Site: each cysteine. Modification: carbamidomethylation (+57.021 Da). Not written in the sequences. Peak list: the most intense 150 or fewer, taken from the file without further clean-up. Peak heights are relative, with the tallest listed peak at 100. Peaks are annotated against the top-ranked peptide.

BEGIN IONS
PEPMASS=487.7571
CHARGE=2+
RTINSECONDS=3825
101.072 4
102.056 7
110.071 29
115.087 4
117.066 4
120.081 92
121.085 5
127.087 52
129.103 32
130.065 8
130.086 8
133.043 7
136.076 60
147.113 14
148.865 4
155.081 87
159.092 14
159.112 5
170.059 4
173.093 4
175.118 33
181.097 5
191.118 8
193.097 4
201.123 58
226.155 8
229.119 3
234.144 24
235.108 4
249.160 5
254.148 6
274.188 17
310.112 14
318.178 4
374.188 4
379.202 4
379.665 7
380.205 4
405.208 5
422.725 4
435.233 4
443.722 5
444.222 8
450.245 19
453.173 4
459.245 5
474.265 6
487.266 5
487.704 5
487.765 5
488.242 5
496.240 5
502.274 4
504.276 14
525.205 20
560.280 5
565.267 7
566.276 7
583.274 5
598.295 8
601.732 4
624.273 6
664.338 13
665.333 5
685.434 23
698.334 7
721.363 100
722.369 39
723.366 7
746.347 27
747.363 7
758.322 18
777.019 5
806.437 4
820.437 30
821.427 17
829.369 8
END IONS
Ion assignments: 175.12 y1 +R, 450.25 y3 +QF, 565.27 y4 +D, 664.34 y5 +V, 721.36 y6 +G, 820.44 y7 +V, 459.25 y8 2+ +P, 155.08 b2 +GP, 254.15 b3 +V, 127.09 a2, 226.16 a3, 101.07 immonium Q, 120.08 immonium F, 121.09 immonium F 13C, 722.37 y6 13C, 723.37 y6 13C2
First choice: GPVGVDQFR 99%
Modifications: none; Chemical formula: C43H67N13O13; Calculated monoisotopic mass: 973.4981 Da; Precursor mass error: +1.6 ppm; Backbone bonds with an ion: 7 of 8; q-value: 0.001; Measured neutral mass: 973.500 Da

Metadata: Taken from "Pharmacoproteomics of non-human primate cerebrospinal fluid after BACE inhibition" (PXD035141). Source species: Macaca mulatta. Sample details: material: cerebrospinal fluid. Peptides were produced with trypsin as the protease. Spectra from Q Exactive, fragmentation method HCD.